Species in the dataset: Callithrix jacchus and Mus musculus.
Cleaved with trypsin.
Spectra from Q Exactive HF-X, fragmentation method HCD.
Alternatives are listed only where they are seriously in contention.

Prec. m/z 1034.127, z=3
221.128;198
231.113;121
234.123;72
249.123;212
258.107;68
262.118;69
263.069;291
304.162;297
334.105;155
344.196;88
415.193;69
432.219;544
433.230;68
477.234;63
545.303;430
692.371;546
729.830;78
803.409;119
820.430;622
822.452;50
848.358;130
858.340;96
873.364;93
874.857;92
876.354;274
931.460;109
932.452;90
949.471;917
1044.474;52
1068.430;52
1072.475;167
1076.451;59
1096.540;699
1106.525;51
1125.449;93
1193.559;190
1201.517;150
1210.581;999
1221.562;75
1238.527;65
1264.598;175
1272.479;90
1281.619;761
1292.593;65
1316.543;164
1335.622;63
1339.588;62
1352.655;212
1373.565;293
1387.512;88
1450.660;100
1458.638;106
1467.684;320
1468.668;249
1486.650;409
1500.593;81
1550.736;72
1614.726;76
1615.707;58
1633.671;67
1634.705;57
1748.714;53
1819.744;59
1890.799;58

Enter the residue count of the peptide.
26 residues long.

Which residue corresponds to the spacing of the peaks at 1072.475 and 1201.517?
The separation is 129.042, consistent with glutamate (E) at residue mass 129.043.

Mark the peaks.
304.162 (y(2) +ER), 432.219 (y(3) +Q), 545.303 (y(4) +L), 692.371 (y(5) +F), 820.430 (y(6) +Q), 949.471 (y(7) +E), 1096.540 (y(8) +F), 1210.581 (y(9) +N), 1281.619 (y(10) +A), 1352.655 (y(11) +A), 1467.684 (y(12) +D), 1614.726 (y(13) +M[Oxidation]), 249.123 (b(2) +FT), 477.234 (b(4) +LD), 876.354 (b(7) +C[Carboxymethyl]TH), 1072.475 (b(9) +PV), 1201.517 (b(10) +E), 1316.543 (b(11) +D), 1373.565 (b(12) +G), 1486.650 (b(13) +I), 1633.671 (b(14) +M[Oxidation]), 1748.714 (b(15) +D), 874.857 (b(15)²⁺), 1819.744 (b(16) +A), 1890.799 (b(17) +A), 1076.451 (b(19)²⁺ +NF), 415.193 (y(3)-NH3), 803.409 (y(6)-NH3), 931.460 (y(7)-H2O), 932.452 (y(7)-NH3), 1193.559 (y(9)-NH3), 1264.598 (y(10)-NH3), 1335.622 (y(11)-NH3), 1450.660 (y(12)-NH3), 231.113 (b(2)-H2O), 344.196 (b(3)-H2O), 858.340 (b(7)-H2O), 221.128 (a(2)), 848.358 (a(7)), 1044.474 (a(9)), 234.123 (internal NF-CO), 258.107 (internal EQ), 262.118 (internal NF), 263.069 (internal C[Carboxymethyl]T), 334.105 (internal M[Oxidation]DA)

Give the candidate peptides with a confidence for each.
FTLDC[Carboxymethyl]THPVEDGIM[Oxidation]DAANFEQFLQER
Match confidence: near certain, 99%